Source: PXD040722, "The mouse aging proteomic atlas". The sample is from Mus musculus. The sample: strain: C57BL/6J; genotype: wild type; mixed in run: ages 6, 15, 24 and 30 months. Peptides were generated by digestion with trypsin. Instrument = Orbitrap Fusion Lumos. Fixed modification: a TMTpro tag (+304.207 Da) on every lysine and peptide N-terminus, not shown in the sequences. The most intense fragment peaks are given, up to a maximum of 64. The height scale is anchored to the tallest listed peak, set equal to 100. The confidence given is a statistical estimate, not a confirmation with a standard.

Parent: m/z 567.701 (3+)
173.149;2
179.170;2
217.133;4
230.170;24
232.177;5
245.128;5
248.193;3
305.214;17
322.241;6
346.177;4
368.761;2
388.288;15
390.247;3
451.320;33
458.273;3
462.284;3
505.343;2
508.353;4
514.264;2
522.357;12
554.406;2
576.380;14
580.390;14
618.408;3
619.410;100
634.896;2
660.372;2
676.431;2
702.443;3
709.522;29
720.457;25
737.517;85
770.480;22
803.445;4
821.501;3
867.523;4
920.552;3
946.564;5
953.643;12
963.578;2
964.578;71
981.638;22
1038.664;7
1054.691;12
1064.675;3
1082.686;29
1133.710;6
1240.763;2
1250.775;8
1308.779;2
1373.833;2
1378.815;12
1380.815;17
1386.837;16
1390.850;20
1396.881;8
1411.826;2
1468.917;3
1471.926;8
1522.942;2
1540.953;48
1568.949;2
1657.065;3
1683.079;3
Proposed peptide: KPFTPAK
Certainty: high
Modifications: only the fixed ones
Chemical formula: C62[13C]21H136N12[15N]6O18
Calculated mass: 1700.0807 Da
Intensity explained: 61%
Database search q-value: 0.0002
Organism: Mus musculus
Measured neutral mass: 1700.081 Da
Residues whose order the peaks leave open: none
Identified fragments:
y3 619.410
b1 737.517
y6 964.578
y1 451.320
b4 1082.686
a1 709.522
y4 720.457
b3 981.638
cleaved tag 305.214
a4 1054.691
a3 953.643
y2 522.357
b6 1250.775
y6-H2O 946.564
int. PF 245.128
int. PFT 346.177
y5 867.523
int. PF-CO 217.133
b4-H2O 1064.675
y4-H2O 702.443
int. PFTPA 514.264